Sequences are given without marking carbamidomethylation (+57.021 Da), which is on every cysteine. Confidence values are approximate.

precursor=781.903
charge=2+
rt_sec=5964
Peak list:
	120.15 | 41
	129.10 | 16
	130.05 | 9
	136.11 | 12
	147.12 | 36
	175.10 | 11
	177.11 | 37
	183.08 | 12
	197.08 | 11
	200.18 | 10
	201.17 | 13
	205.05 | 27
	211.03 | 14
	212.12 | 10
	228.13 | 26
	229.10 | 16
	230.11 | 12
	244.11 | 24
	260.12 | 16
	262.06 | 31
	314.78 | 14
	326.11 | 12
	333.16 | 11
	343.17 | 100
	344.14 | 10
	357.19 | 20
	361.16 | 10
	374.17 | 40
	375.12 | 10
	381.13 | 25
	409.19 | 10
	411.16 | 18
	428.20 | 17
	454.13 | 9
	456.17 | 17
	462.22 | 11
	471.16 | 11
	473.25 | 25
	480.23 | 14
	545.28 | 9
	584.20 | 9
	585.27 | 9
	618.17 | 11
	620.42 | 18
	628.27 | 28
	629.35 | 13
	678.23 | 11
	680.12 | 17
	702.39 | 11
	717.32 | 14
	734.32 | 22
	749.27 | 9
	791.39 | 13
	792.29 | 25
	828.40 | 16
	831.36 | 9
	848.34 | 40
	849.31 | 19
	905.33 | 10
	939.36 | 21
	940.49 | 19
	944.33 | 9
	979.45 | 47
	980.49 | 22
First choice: LNDLQMNNFVNLK - 0.99
Elemental formula: C68H111N19O21S
Theoretical neutral mass: 1561.7923 Da
Matched intensity: 49%
Bonds covered: 11 of 12
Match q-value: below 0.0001
Neutral mass: 1561.791 Da
What each peak is: {"120.15": "imm F", "147.12": "y1", "200.18": "a2", "211.03": "b2-NH3", "228.13": "b2", "260.12": "y2", "326.11": "b3-NH3", "343.17": "b3", "357.19": "y3-NH3", "374.17": "y3", "375.12": "y3 isotope", "428.20": "a4", "456.17": "b4", "473.25": "y4", "584.20": "b5", "620.42": "y5", "717.32": "y6-NH3", "734.32": "y6", "831.36": "y7-NH3", "848.34": "y7", "849.31": "y7 isotope", "979.45": "y8", "980.49": "y8 isotope"}

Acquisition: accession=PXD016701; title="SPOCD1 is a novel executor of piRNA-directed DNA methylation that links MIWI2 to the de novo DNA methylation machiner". The sample was obtained from Mus musculus. Cleaved with trypsin. The fragmentation method was HCD, and the measurements were made on Orbitrap Fusion Lumos. MS2 resolution: low (0.5 m/z tolerance).